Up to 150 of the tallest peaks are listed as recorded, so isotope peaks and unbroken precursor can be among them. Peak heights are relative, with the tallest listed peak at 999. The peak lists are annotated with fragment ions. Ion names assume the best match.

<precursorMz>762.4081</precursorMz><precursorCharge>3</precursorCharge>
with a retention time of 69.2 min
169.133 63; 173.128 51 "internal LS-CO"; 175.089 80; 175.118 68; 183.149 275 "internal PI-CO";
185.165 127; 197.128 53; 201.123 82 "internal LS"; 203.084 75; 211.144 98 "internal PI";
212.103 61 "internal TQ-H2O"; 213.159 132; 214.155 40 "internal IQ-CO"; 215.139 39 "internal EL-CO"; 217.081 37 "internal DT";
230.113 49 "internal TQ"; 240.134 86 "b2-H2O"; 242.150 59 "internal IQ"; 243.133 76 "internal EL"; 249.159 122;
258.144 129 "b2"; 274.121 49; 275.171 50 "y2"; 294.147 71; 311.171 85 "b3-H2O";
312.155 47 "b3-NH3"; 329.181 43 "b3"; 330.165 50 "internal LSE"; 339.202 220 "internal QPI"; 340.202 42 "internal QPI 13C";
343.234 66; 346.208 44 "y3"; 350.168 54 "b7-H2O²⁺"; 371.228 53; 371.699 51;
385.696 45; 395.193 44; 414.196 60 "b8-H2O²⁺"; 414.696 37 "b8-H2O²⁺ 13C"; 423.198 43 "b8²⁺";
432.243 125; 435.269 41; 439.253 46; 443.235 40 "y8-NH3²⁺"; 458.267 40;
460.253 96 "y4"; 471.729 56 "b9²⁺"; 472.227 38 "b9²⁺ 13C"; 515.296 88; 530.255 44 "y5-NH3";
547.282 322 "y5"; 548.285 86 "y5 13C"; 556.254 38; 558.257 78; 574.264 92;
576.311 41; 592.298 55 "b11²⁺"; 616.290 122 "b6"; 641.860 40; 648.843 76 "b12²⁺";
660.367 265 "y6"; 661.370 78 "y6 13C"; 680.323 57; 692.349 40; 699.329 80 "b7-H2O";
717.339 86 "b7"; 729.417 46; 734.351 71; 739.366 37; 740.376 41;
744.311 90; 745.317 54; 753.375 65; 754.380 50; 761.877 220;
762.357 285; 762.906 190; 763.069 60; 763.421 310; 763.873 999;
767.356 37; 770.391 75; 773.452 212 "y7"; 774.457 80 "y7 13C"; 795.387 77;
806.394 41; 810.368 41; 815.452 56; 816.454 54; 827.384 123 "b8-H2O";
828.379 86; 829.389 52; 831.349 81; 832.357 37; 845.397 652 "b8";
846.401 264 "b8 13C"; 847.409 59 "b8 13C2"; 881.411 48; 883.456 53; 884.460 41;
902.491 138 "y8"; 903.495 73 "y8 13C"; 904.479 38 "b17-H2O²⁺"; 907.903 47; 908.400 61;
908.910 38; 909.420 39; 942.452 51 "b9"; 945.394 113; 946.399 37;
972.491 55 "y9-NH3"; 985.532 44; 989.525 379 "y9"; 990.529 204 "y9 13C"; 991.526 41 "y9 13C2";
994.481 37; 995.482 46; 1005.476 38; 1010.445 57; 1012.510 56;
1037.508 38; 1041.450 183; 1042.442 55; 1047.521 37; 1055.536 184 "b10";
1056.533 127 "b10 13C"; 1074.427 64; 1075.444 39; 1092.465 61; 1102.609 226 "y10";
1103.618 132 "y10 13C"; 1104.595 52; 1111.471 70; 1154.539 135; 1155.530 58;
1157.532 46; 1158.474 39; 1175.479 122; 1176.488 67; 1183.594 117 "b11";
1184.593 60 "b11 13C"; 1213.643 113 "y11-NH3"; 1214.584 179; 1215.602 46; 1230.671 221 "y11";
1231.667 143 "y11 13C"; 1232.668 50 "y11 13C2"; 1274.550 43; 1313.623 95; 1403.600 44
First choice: KEADTATQPIQLSELISNAQK
Conf.: 99%
Mods: none
Theoretical neutral mass: 2284.1911 Da
Mass error: +5.0 ppm
Explained intensity: 49%
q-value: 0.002
Taxon: Nasonia vitripennis
Precursor neutral mass: 2284.202 Da

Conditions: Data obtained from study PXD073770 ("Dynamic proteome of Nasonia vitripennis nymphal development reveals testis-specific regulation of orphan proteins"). The sample under study is from Nasonia vitripennis. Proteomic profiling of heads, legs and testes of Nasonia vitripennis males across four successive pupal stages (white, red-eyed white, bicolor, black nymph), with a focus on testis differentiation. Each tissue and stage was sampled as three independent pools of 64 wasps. Protease: trypsin. Acquisition instrument: Q Exactive HF.